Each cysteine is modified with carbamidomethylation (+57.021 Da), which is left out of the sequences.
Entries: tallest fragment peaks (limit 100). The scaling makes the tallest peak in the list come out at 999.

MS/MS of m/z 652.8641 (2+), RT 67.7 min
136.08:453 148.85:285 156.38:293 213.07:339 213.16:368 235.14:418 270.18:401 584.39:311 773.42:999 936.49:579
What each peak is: y_7 773.42; y_8 936.49; b_3 270.18; int. VI 213.16; Y immonium 136.08
First choice: GVIVYPEGTLTR
P(correct): 90%
Chemical formula: C59H97N15O18; Mass error: +0.0 ppm; Share of listed intensity explained: 63%; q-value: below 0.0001

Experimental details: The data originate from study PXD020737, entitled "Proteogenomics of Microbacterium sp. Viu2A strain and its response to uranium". The specimen is from Microbacterium sp. Conditions of this sample: strain: Viu2A. The digesting enzyme was trypsin. Spectra from Q Exactive HF.